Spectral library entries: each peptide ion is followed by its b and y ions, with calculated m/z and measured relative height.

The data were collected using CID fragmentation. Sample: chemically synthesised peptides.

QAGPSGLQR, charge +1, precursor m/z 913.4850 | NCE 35
303.18 ; intensité 40 [y2]
354.18 ; intensité 15 [b4]
416.26 ; intensité 38 [y3]
441.21 ; intensité 13 [b5]
473.28 ; intensité 210 [y4]
498.23 ; intensité 38 [b6]
560.32 ; intensité 29 [y5]
611.31 ; intensité 163 [b7]
657.37 ; intensité 260 [y6]
714.39 ; intensité 725 [y7]
739.37 ; intensité 999 [b8]
785.43 ; intensité 264 [y8]

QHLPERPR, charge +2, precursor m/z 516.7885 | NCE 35
175.12 ; intensité 118 [y1]
266.12 ; intensité 235 [b2]
272.17 ; intensité 251 [y2]
279.16 ; intensité 79 [y4^2+]
303.16 ; intensité 34 [b5^2+]
327.69 ; intensité 51 [y5^2+]
379.21 ; intensité 479 [b3]
381.21 ; intensité 20 [b6^2+]
384.23 ; intensité 175 [y6^2+]
428.27 ; intensité 532 [y3]
429.73 ; intensité 239 [b7^2+]
452.76 ; intensité 239 [y7^2+]
476.26 ; intensité 62 [b4]
605.30 ; intensité 156 [b5]
654.37 ; intensité 999 [y5]
761.41 ; intensité 95 [b6]
767.45 ; intensité 293 [y6]
858.46 ; intensité 59 [b7]
904.51 ; intensité 10 [y7]

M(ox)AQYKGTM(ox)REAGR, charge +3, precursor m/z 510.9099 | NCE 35
175.12 ; intensité 36 [y1]
219.08 ; intensité 145 [b2]
294.66 ; intensité 63 [y5^2+]
303.18 ; intensité 101 [y3]
347.14 ; intensité 282 [b3]
348.16 ; intensité 20 [b6^2+]
368.18 ; intensité 57 [y6^2+]
398.69 ; intensité 114 [b7^2+]
418.71 ; intensité 102 [y7^2+]
447.22 ; intensité 954 [y8^2+]
472.20 ; intensité 50 [b8^2+]
550.25 ; intensité 89 [b9^2+]
588.32 ; intensité 573 [y5]
592.80 ; intensité 946 [y10^2+]
614.78 ; intensité 196 [b10^2+]
638.30 ; intensité 15 [b5]
650.29 ; intensité 44 [b11^2+]
656.82 ; intensité 999 [y11^2+]
692.34 ; intensité 522 [y12^2+]
695.32 ; intensité 8 [b6]
735.36 ; intensité 13 [y6]
796.37 ; intensité 31 [b7]
893.43 ; intensité 30 [y8]
943.40 ; intensité 8 [b8]

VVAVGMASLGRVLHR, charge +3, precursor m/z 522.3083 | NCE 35
175.12 ; intensité 5 [y1]
199.14 ; intensité 84 [b2]
213.13 ; intensité 1 [y3^2+]
270.18 ; intensité 36 [b3]
312.18 ; intensité 5 [y2]
340.72 ; intensité 5 [y5^2+]
369.23 ; intensité 37 [y6^2+]
369.25 ; intensité 37 [b4]
425.26 ; intensité 9 [y3]
425.77 ; intensité 9 [y7^2+]
426.27 ; intensité 13 [b5]
469.29 ; intensité 18 [y8^2+]
504.81 ; intensité 53 [y9^2+]
521.30 ; intensité 1 [b11^2+]
524.33 ; intensité 1 [y4]
557.31 ; intensité 6 [b6]
570.33 ; intensité 38 [y10^2+]
570.83 ; intensité 38 [b12^2+]
598.84 ; intensité 255 [y11^2+]
627.37 ; intensité 4 [b13^2+]
628.35 ; intensité 8 [b7]
648.37 ; intensité 128 [y12^2+]
680.43 ; intensité 5 [y5]
683.89 ; intensité 999 [y13^2+]
715.38 ; intensité 4 [b8]
733.42 ; intensité 43 [y14^2+]
737.45 ; intensité 1 [y6]
828.46 ; intensité 3 [b9]
885.49 ; intensité 1 [b10]
937.57 ; intensité 1 [y8]
1041.59 ; intensité 1 [b11]
1140.66 ; intensité 1 [b12]

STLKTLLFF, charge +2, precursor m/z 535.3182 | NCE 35
166.09 ; intensité 197 [y1]
189.09 ; intensité 52 [b2]
266.16 ; intensité 1 [b5^2+]
302.17 ; intensité 11 [b3]
313.15 ; intensité 768 [y2]
379.24 ; intensité 10 [b7^2+]
426.24 ; intensité 92 [y3]
430.27 ; intensité 57 [b4]
441.28 ; intensité 29 [y7^2+]
452.78 ; intensité 237 [b8^2+]
491.80 ; intensité 13 [y8^2+]
531.31 ; intensité 1 [b5]
539.32 ; intensité 1 [y4]
640.37 ; intensité 46 [y5]
644.40 ; intensité 156 [b6]
757.48 ; intensité 999 [b7]
768.47 ; intensité 112 [y6]
881.55 ; intensité 223 [y7]
904.55 ; intensité 786 [b8]
982.60 ; intensité 1 [y8]

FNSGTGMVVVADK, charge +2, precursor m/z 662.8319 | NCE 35
262.12 ; intensité 363 [b2]
262.14 ; intensité 363 [y2]
333.18 ; intensité 323 [y3]
349.15 ; intensité 91 [b3]
406.17 ; intensité 25 [b4]
432.25 ; intensité 335 [y4]
460.25 ; intensité 7 [y9^2+]
507.22 ; intensité 102 [b5]
531.31 ; intensité 268 [y5]
532.28 ; intensité 98 [y11^2+]
564.24 ; intensité 24 [b6]
589.30 ; intensité 94 [y12^2+]
630.38 ; intensité 228 [y6]
695.28 ; intensité 26 [b7]
761.42 ; intensité 129 [y7]
794.35 ; intensité 45 [b8]
818.44 ; intensité 638 [y8]
893.42 ; intensité 132 [b9]
919.49 ; intensité 165 [y9]
976.51 ; intensité 440 [y10]
992.49 ; intensité 136 [b10]
1063.52 ; intensité 999 [b11]
1063.55 ; intensité 999 [y11]
1177.59 ; intensité 46 [y12]
1178.55 ; intensité 49 [b12]

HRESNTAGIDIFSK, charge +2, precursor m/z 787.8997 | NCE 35
234.14 ; intensité 65 [y2]
294.17 ; intensité 55 [b2]
381.21 ; intensité 219 [y3]
390.22 ; intensité 15 [y7^2+]
398.69 ; intensité 43 [b7^2+]
423.21 ; intensité 27 [b3]
427.20 ; intensité 56 [b8^2+]
476.26 ; intensité 42 [y9^2+]
483.74 ; intensité 69 [b9^2+]
494.30 ; intensité 462 [y4]
510.24 ; intensité 25 [b4]
533.28 ; intensité 15 [y10^2+]
541.25 ; intensité 708 [b10^2+]
576.80 ; intensité 10 [y11^2+]
597.80 ; intensité 367 [b11^2+]
609.32 ; intensité 236 [y5]
624.28 ; intensité 78 [b5]
641.32 ; intensité 41 [y12^2+]
671.33 ; intensité 394 [b12^2+]
714.85 ; intensité 382 [b13^2+]
719.37 ; intensité 75 [y13^2+]
722.41 ; intensité 60 [y6]
725.33 ; intensité 68 [b6]
779.43 ; intensité 578 [y7]
796.37 ; intensité 86 [b7]
850.47 ; intensité 56 [y8]
853.39 ; intensité 81 [b8]
951.51 ; intensité 39 [y9]
966.48 ; intensité 311 [b9]
1065.56 ; intensité 38 [y10]
1081.50 ; intensité 999 [b10]
1152.59 ; intensité 52 [y11]
1194.59 ; intensité 388 [b11]
1281.63 ; intensité 81 [y12]
1341.65 ; intensité 278 [b12]
1428.69 ; intensité 31 [b13]
1437.73 ; intensité 7 [y13]

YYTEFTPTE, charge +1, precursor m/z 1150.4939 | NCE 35
327.13 ; intensité 6 [b2]
346.16 ; intensité 87 [y3]
428.18 ; intensité 45 [b3]
447.21 ; intensité 264 [y4]
557.22 ; intensité 52 [b4]
594.28 ; intensité 74 [y5]
704.29 ; intensité 91 [b5]
723.32 ; intensité 35 [y6]
805.34 ; intensité 999 [b6]
824.37 ; intensité 147 [y7]
902.39 ; intensité 32 [b7]
987.43 ; intensité 2 [y8]
1003.44 ; intensité 133 [b8]

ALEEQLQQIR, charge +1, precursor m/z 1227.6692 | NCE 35
416.26 ; intensité 26 [y3]
443.21 ; intensité 21 [b4]
544.32 ; intensité 75 [y4]
571.27 ; intensité 97 [b5]
657.40 ; intensité 81 [y5]
684.36 ; intensité 139 [b6]
785.46 ; intensité 799 [y6]
812.41 ; intensité 102 [b7]
914.51 ; intensité 999 [y7]
940.47 ; intensité 133 [b8]
1043.55 ; intensité 72 [y8]
1053.56 ; intensité 77 [b9]
1156.63 ; intensité 54 [y9]

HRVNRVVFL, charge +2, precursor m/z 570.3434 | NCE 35
254.14 ; intensité 25 [b4^2+]
279.17 ; intensité 207 [y2]
294.17 ; intensité 153 [b2]
317.21 ; intensité 9 [y5^2+]
332.19 ; intensité 339 [b5^2+]
374.23 ; intensité 32 [y6^2+]
378.24 ; intensité 32 [y3]
381.73 ; intensité 141 [b6^2+]
393.24 ; intensité 33 [b3]
423.76 ; intensité 57 [y7^2+]
431.26 ; intensité 432 [b7^2+]
477.31 ; intensité 56 [y4]
501.81 ; intensité 205 [y8^2+]
504.80 ; intensité 999 [b8^2+]
507.28 ; intensité 99 [b4]
633.41 ; intensité 52 [y5]
663.38 ; intensité 30 [b5]
747.45 ; intensité 140 [y6]
762.45 ; intensité 20 [b6]
846.52 ; intensité 611 [y7]
861.52 ; intensité 26 [b7]
1008.59 ; intensité 39 [b8]

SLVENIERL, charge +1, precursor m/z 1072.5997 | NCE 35
300.19 ; intensité 6 [b3]
417.25 ; intensité 40 [y3]
429.23 ; intensité 30 [b4]
530.33 ; intensité 61 [y4]
543.28 ; intensité 45 [b5]
644.37 ; intensité 999 [y5]
656.36 ; intensité 165 [b6]
773.42 ; intensité 41 [y6]
785.40 ; intensité 98 [b7]
872.48 ; intensité 45 [y7]
941.51 ; intensité 898 [b8]
985.57 ; intensité 31 [y8]